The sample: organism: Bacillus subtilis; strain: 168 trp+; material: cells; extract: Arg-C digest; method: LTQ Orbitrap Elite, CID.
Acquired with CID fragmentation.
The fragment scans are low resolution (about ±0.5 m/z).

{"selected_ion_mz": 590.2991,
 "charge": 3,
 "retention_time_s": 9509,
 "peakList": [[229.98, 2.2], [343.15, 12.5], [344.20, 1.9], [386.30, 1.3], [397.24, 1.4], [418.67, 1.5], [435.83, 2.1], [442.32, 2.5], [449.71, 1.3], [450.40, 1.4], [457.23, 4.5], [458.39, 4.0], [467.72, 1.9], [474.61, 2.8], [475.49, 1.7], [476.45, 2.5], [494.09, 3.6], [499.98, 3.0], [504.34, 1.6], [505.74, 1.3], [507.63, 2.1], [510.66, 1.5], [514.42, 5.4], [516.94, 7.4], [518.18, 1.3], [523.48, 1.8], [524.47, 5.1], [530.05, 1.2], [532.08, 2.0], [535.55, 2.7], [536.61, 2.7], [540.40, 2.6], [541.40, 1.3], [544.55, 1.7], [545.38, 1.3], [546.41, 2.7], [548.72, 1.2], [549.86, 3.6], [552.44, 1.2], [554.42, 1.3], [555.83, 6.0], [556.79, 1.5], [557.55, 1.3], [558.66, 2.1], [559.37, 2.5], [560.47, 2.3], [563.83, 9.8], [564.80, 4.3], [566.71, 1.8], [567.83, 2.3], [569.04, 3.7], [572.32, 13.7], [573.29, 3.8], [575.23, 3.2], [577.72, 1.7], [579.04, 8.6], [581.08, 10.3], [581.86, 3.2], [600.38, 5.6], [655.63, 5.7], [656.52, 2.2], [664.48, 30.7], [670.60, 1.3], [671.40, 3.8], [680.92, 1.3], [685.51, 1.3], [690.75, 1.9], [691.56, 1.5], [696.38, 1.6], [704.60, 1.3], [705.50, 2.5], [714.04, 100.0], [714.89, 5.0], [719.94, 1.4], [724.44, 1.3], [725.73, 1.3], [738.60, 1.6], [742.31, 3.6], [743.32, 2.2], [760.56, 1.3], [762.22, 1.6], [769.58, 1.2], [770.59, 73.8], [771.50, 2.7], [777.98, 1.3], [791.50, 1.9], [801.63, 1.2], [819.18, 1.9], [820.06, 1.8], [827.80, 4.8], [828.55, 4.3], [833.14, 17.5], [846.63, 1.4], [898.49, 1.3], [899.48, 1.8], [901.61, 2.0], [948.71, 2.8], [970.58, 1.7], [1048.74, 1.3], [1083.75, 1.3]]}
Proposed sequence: NDIVQSLEKAVDM[Oxidation]YK 99%
Modifications: oxidation on M13
Monoisotopic mass: 1767.8713 Da
Precursor mass error: +2.4 ppm
Matched intensity: 53%
Order not fixed by the main ion series: N1-I3, S6-E8, M13-K15
Explained peaks: 343.15 b3, 435.83 y7^2, 442.32 b4, 457.23 y3, 549.86 b10^2, 572.32 y4, 573.29 y4+i, 600.38 y10^2, 664.48 y11^2, 671.40 y5, 714.04 y12^2, 742.31 y6, 743.32 y6+i, 770.59 y13^2 or b7